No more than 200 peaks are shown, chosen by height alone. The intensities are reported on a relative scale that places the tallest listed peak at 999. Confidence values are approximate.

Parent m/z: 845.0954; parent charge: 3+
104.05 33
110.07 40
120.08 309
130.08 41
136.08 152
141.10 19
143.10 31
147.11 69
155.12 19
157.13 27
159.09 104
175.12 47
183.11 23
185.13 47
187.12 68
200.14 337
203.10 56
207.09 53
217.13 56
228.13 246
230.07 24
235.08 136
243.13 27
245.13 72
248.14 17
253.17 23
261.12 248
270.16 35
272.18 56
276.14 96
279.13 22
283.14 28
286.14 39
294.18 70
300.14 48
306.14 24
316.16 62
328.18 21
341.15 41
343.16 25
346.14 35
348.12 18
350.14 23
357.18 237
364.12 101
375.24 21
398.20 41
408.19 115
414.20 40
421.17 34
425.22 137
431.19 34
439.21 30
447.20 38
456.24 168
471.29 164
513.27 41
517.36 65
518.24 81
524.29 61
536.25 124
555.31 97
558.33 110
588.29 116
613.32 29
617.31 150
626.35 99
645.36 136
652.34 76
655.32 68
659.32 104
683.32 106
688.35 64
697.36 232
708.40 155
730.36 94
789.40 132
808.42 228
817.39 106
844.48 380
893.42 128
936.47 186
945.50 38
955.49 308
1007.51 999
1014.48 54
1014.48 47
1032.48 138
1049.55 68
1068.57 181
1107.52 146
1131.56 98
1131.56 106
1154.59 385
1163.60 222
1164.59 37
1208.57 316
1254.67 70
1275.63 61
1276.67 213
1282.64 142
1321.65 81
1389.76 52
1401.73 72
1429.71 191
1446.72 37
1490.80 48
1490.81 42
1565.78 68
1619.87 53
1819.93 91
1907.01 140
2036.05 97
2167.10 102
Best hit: NIEVVAINDPFITVDYAAYMFK
Chance of being right: 99%
Formula: C119H177N25O34S | Theoretical neutral mass: 2532.2610 Da | Mass error: +1.3 ppm | Bond coverage: 16 of 21
Peak assignments: imm(M) (104.05), imm(F) (120.08), imm(Y) (136.08), y1 (147.11), a2 (200.14), b2 (228.13), y4-NH3(2+) (286.14), y2 (294.18), int(YAA) (306.14), int(IND) (343.16), int(DYA) (350.14), b3 (357.18), y3-NH3 (408.19), int(AIND) (414.20), int(DYAA) (421.17), y3 (425.22), b4 (456.24), b5 (555.31), int(PFITV) (558.33), y4 (588.29), b6 (626.35), y5 (659.32), y6 (730.36), y7 (893.42), y9 (1107.52), y10 (1208.57), y11 (1321.65), y13 (1565.78)
Another precursor seems to contribute: M[Oxidation]SQMESSIETIINIFHQYSVR/3 at m/z 843.74, with y1 (175.12), y4 (524.29), y5 (652.34), y6 (789.40), y7 (936.47), y8 (1049.55), y9 (1163.60), y10 (1276.67), y11 (1389.76), y12 (1490.81), y16 (1907.01), y17 (2036.05), y18 (2167.10)

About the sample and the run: The digest was prepared with trypsin.